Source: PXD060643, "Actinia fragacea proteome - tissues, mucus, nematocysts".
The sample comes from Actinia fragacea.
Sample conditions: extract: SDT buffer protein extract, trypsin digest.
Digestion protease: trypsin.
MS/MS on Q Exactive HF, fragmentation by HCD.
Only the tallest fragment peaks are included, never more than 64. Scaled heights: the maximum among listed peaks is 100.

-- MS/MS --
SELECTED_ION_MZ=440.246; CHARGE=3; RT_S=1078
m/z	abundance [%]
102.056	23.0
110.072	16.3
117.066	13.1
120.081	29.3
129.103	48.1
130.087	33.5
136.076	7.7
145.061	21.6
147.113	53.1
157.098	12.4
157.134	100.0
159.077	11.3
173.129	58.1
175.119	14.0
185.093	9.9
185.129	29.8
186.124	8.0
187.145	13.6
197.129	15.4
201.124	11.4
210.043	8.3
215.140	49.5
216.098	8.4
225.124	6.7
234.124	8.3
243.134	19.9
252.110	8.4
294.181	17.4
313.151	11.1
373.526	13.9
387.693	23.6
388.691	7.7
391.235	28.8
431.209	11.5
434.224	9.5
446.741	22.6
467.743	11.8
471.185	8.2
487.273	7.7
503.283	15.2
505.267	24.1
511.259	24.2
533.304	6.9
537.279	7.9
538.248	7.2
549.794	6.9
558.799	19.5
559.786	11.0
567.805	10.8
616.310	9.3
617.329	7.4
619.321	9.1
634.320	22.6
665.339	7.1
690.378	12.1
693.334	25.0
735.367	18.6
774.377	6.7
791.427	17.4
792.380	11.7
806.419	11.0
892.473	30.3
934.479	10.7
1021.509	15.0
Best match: ALELTTK[Carbamidomethyl]ATGEK
Assignment confidence: fairly high
Mods: carbamidomethylation on K7; Theoretical neutral mass: 1317.7140 Da; Cleavages seen: 8 of 11; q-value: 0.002; Precursor neutral mass: 1317.716 Da
Explained peaks: 102.056 immonium E, 129.103 y1-H2O, 130.087 y1-NH3, 147.113 y1, 157.134 a2, 185.129 b2, 434.224 y4, 446.741 y8++, 503.283 y9++, 505.267 y5, 558.799 y10-H2O++, 567.805 y10++, 690.378 y6, 791.427 y7, 892.473 y8